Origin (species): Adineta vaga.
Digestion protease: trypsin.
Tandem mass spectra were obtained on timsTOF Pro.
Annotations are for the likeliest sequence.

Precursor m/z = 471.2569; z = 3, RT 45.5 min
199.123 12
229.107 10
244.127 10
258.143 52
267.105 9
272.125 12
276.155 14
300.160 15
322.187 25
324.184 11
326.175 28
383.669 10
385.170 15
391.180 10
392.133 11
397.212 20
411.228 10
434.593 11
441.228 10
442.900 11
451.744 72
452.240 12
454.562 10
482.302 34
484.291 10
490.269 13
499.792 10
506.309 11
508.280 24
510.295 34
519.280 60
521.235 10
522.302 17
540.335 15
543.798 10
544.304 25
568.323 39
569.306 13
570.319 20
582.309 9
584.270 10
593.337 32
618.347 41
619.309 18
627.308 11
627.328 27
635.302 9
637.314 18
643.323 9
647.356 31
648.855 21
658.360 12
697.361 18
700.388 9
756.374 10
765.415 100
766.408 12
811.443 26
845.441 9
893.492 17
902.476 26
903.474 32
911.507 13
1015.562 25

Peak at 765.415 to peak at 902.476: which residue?
It works out to 137.061, which fits histidine (H) (residue mass 137.059).

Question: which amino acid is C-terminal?
It is lysine (K).

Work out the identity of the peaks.
258.143: y2-18
276.155: y2
322.187: internal ALH
324.184: b6^2
326.175: b3
391.180: y3
397.212: b4
451.744: y7^2
482.302: a5
490.269: internal FVKD
508.280: y8^2
510.295: b5
519.280: y4
543.798: y9^2
593.337: y10^2
618.347: y5
647.356: b6
648.855: y11-18^2
765.415: y6
893.492: b8
902.476: y7
1015.562: y8

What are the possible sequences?
PEVALHFVKDEK
Confidence in the match: 99%
Alternatives: none

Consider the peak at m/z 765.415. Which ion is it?
That's y6 at m/z 765.415, in other words the last 6 residues (FVKDEK), charge 1+.